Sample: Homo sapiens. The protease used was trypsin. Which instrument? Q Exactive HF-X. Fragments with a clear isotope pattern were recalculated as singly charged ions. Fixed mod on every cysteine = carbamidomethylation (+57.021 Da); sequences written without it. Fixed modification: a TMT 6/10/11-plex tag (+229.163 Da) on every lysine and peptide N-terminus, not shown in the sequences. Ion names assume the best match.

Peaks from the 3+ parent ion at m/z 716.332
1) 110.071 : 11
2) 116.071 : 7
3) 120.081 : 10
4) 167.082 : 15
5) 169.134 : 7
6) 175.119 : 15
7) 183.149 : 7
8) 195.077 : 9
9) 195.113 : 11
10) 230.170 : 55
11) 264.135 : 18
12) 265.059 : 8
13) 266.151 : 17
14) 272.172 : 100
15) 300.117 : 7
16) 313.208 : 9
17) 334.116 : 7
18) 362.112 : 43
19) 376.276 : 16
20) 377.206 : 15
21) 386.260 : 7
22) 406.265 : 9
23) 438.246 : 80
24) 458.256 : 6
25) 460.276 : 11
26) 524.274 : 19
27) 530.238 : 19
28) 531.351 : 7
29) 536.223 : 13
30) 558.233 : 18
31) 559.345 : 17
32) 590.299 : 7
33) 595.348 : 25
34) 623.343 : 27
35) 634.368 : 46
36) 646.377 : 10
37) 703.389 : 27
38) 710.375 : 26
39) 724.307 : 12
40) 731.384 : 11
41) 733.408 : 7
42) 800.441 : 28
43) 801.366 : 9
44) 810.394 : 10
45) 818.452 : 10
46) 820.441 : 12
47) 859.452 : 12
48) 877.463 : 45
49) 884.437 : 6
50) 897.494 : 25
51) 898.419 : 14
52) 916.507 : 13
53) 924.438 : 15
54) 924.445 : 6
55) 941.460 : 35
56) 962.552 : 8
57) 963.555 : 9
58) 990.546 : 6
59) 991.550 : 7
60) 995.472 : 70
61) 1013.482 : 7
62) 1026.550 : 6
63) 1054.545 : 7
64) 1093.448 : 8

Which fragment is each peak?
272.172 → y2
438.246 → y4-H3PO4
995.472 → y9-H3PO4
230.170 → whole tag
634.368 → y6-H3PO4
877.463 → b7-CH4SO
362.112 → internal-PPS[Phospho]
941.460 → b7
623.343 → b3
710.375 → b4
595.348 → a3
524.274 → b2
558.233 → internal-PPS[Phospho]PV
559.345 → b3-CH4SO
175.119 → y1
377.206 → b1
898.419 → y8-H3PO4
536.223 → y4
820.441 → b6-CH4SO
195.113 → internal-PP
460.276 → b2-CH4SO
646.377 → b4-CH4SO
120.081 → imm(F)
801.366 → y7-H3PO4
1093.448 → y9
265.059 → internal-PS[Phospho]
1054.545 → b8
991.550 → b8-CH4SO isotope
733.408 → b5-CH4SO
884.437 → b6
1026.550 → a8
990.546 → b8-CH4SO

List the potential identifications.
M[Oxidation]FVSSSGLPPS[Phospho]PVPS[Phospho]PR (confident)

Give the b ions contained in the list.
b1, b2, b3, b4, b6, b7 and b8.

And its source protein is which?
PABIR family member 2 (PABIR2, Q7Z309), residues 127 to 143.

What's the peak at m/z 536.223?
At m/z 536.223: y4, corresponding to the last 4 residues (PSPR), charge 1+.

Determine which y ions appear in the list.
y1, y2, y4 and y9.